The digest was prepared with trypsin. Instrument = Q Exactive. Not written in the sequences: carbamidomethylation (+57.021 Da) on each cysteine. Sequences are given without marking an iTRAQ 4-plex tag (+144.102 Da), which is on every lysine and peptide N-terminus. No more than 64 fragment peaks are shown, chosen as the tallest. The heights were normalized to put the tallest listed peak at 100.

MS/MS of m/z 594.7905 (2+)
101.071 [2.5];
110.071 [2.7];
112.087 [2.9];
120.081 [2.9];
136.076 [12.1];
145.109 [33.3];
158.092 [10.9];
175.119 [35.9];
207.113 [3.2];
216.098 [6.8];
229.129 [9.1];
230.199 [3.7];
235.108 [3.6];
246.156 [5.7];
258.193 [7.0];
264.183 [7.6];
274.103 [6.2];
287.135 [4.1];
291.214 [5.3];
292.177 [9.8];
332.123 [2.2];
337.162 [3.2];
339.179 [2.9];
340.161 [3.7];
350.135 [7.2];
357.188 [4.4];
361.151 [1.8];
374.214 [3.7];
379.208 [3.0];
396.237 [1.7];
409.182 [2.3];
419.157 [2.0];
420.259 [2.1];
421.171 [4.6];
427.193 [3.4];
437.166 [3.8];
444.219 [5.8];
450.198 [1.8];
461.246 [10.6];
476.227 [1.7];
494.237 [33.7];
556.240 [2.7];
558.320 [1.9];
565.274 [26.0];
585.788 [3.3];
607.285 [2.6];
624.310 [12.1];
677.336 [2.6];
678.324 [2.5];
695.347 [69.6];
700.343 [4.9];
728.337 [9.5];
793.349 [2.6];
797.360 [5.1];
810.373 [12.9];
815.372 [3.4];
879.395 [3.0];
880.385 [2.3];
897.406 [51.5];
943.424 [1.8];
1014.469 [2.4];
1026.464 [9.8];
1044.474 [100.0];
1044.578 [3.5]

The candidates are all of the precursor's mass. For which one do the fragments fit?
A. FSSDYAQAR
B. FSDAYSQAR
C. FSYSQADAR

FSDAYSQAR, labeled B.

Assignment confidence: 99%
Assignments: 101.071 (Q immonium); 112.087 (R-NH3 immonium); 120.081 (F immonium); 136.076 (Y immonium); 145.109 (intact tag); 158.092 (y1-NH3); 175.119 (y1); 207.113 (int(AY-CO)); 216.098 (int(SQ)); 229.129 (y2-NH3); 235.108 (int(AY)); 246.156 (y2); 264.183 (a1); 274.103 (int(SDA)); 287.135 (int(SQA)); 292.177 (b1); 350.135 (int(DAY)); 357.188 (y3-NH3); 374.214 (y3); 379.208 (b2); 437.166 (int(SDAY)); 444.219 (y4-NH3); 450.198 (int(AYSQ)); 461.246 (y4); 476.227 (b3-H2O); 494.237 (b3); 565.274 (b4); 585.788 (prec-H2O++); 607.285 (y5-NH3); 624.310 (y5); 677.336 (y6-H2O); 678.324 (y6-NH3); 695.347 (y6); 700.343 (a5); 728.337 (b5); 793.349 (y7-NH3); 797.360 (b6-H2O); 810.373 (y7); 815.372 (b6); 879.395 (y8-H2O); 880.385 (y8-NH3); 897.406 (y8); 943.424 (b7); 1014.469 (b8)